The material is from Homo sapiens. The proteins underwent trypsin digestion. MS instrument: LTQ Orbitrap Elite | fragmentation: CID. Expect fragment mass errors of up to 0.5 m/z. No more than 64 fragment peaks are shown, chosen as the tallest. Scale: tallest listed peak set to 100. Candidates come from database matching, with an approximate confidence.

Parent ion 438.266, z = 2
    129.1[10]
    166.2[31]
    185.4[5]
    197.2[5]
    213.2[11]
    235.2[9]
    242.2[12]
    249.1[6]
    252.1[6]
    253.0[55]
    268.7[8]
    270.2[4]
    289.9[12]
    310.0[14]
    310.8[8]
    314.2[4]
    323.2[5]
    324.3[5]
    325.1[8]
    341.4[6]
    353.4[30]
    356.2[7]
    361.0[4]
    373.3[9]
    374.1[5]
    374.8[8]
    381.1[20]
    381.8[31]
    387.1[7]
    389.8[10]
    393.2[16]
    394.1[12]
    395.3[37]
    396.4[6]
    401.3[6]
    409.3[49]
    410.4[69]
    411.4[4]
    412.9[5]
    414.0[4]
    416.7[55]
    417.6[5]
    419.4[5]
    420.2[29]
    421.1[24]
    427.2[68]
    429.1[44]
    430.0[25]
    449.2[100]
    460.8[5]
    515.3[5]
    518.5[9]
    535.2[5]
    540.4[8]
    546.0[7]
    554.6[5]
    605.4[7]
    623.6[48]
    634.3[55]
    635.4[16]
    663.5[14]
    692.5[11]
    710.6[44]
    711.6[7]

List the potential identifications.
LVTLPVSF
Match probability: 98%

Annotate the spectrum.
y1 +F (166.2) | y2 +S (253.0) | y4 +PV (449.2) | y6 +TL (663.5) | b2 +LV (213.2) | b4 +TL (427.2) | b6 +PV (623.6) | b7 +S (710.6) | y2-18 (235.2) | b7-18 (692.5) | a2 (185.4) | parent-18(2+) (429.1) | b7 13C (711.6)

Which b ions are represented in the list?
b2, b4, b6 and b7.

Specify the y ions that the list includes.
y1, y2, y4 and y6.

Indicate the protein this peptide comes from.
Leucine-rich repeat-containing protein 59 (LRRC59, Q96AG4), residues 97 to 104.